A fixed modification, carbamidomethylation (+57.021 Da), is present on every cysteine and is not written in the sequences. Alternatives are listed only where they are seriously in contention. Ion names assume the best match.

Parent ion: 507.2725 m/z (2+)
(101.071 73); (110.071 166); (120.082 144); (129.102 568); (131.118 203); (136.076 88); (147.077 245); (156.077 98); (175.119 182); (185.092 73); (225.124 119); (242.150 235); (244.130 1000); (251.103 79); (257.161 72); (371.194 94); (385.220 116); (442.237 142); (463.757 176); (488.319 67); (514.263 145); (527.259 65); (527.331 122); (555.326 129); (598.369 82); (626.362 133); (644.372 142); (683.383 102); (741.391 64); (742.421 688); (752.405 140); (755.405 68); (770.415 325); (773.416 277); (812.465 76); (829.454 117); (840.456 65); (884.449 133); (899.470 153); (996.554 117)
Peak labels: Q immonium = 101.071, y1+ = 147.077, int(IAG) = 242.150, y2+ = 244.130, b4+ = 442.237, a5+ = 527.331, b5+ = 555.326, a6+ = 598.369, b6+ = 626.362, b7+ = 683.383, a8+ = 742.421, b8-H2O+ = 752.405, b8+ = 770.415
Leading candidate: RTSPIAGSPQ (tentative); or RSTPIAGSPQ (speculative)
These differ by one swap of neighbours.

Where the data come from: Organism: Caenorhabditis elegans. Sample details: strain: syp-4::ha(ie29); gfp::cosa-1(meIs8); genotype: HA-tagged SYP-4, GFP-tagged COSA-1; material: meiotic nuclei from germline; time: young adult (48 hours after L1); medium: peptone-enriched nematode growth medium with E. coli OP50; treatment: bait: anti-HA antibody (SYP-4::HA); extract: anti-HA immunoprecipitation, in-gel digestion. Enzymatic digestion was performed using chymotrypsin.